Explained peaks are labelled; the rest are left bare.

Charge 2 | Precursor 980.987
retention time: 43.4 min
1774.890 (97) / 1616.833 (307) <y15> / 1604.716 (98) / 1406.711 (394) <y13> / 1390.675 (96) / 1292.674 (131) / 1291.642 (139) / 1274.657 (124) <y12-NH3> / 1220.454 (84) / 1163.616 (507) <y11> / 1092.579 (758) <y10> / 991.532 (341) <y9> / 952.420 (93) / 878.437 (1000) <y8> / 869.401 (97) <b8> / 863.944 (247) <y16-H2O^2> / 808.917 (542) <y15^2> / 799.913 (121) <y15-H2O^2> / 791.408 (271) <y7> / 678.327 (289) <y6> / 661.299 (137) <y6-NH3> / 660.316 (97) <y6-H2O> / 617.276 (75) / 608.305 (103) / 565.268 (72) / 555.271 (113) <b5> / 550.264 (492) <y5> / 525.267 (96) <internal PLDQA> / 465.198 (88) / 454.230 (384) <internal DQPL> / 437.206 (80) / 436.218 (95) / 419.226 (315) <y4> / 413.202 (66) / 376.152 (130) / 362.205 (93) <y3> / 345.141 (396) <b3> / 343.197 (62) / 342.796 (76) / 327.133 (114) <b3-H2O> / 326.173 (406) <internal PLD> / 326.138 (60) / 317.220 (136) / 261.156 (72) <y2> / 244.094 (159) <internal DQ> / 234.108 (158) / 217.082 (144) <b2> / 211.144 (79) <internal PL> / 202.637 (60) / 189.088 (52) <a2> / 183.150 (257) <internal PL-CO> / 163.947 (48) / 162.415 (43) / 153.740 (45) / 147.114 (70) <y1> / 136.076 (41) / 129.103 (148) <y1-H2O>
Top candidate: TDQPLDQATISLQMGTNK, 0.99
PTMs: none; Monoisotopic mass: 1959.9572 Da; Intensity explained: 80%; Protein: Calponin-1 (CNN1, P51911); Species: Homo sapiens; Neutral mass: 1959.959 Da; Residues whose order the peaks leave open: T1-D2, P4-L5, D6-Q7

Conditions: This sample is of Homo sapiens origin. Which fragmentation method? HCD.